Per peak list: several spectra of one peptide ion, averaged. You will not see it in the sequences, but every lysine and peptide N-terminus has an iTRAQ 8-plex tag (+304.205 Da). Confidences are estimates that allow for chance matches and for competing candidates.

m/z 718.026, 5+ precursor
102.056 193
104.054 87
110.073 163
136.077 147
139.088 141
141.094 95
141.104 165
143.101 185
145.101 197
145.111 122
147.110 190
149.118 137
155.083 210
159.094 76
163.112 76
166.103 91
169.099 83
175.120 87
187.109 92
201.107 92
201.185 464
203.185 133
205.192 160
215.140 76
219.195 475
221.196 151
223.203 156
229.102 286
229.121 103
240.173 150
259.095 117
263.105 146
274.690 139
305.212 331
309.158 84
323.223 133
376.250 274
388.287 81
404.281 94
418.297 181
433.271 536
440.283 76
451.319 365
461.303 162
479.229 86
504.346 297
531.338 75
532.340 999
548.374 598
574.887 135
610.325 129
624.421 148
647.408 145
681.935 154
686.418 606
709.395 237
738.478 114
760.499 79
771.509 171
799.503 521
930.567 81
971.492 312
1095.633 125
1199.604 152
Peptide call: AGVPGIPPNSTLVFDVELLDVKPAPK
P(correct): 90%
Monoisotopic mass: 3585.0950 Da | Matched intensity: 48% | Bond coverage: 11 of 25 | Organism: Escherichia coli | Residues whose order the peaks leave open: P4-G5, P7-L18, K22-A24
Peak annotations:
102.056 193 immonium E
104.054 87 ?
110.073 163 ?
136.077 147 ?
139.088 141 ?
141.094 95 ?
141.104 165 ?
143.101 185 ?
145.101 197 ?
145.111 122 ?
147.110 190 ?
149.118 137 ?
155.083 210 ?
159.094 76 ?
163.112 76 ?
166.103 91 ?
169.099 83 ?
175.120 87 ?
187.109 92 ?
201.107 92 ?
201.185 464 ?
203.185 133 ?
205.192 160 ?
215.140 76 ?
219.195 475 ?
221.196 151 ?
223.203 156 ?
229.102 286 ?
229.121 103 ?
240.173 150 ?
259.095 117 ?
263.105 146 ?
274.690 139 y2(2+)
305.212 331 intact tag
309.158 84 int. PPN
323.223 133 ?
376.250 274 b1
388.287 81 ?
404.281 94 ?
418.297 181 ?
433.271 536 b2
440.283 76 ?
451.319 365 y1
461.303 162 ?
479.229 86 ?
504.346 297 a3
531.338 75 ?
532.340 999 b3
548.374 598 y2
574.887 135 y5(2+)
610.325 129 int. PPNSTL
624.421 148 y6(2+)
647.408 145 int. DVK
681.935 154 y7(2+)
686.418 606 b5
709.395 237 ?
738.478 114 y8(2+)
760.499 79 int. LDVK
771.509 171 a6
799.503 521 b6
930.567 81 ?
971.492 312 ?
1095.633 125 ?
1199.604 152 ?

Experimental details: Derived from Escherichia coli. Peptide fragmentation: HCD.